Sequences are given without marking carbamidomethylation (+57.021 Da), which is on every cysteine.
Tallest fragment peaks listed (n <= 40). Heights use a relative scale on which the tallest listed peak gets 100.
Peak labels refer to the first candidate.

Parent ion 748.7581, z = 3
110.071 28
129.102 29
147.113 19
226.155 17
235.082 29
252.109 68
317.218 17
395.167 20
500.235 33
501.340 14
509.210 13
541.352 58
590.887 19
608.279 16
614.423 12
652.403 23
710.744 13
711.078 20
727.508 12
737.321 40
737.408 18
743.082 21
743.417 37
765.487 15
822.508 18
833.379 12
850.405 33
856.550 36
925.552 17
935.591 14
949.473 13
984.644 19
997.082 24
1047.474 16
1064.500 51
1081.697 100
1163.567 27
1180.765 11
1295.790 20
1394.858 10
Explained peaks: 147.113: y1 +K, 317.218: y3 +GL, 501.340: y5 +AL, 614.423: y6 +L, 727.508: y7 +L, 856.550: y8 +E, 984.644: y9 +K, 1081.697: y10 +P, 541.352: y10^2, 1180.765: y11 +V, 590.887: y11^2, 1295.790: y12 +D, 1394.858: y13 +V, 925.552: y17^2, 997.082: y18^2 +E[+14.0157], 710.744: y19^3 +H, 252.109: b2 +NH, 395.167: b3 +E[+14.0157], 509.210: b4 +N, 608.279: b5 +V, 737.321: b6 +E, 850.405: b7 +L, 949.473: b8 +V, 1064.500: b9 +D, 1163.567: b10 +V, 129.102: y1-18, 235.082: b2-17, 833.379: b7-17, 1047.474: b9-17, 743.082: p-17^3, 226.155: int(PK), 652.403: int(PKELLA), 110.071: immonium H, 711.078: y19^3 13C, 743.417: p-17^3 13C
Match: NHE[+14.0157]NVELVDVPKELLALGLK (0.90)
Mods: methylation on E3 | Formula: C101H170N26O31 | Theoretical neutral mass: 2243.2525 Da | Precursor error: -0.0 ppm | Matched intensity: 90% | Backbone bonds with an ion: 17 of 19 | Measured neutral mass: 2243.252 Da | Residues whose order the peaks leave open: A16-L17, G18-L19

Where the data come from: The sample comes from Prevotella intermedia ATCC 25611 = DSM 20706. The peptides result from digestion with trypsin. The spectra were recorded on Orbitrap Fusion Lumos.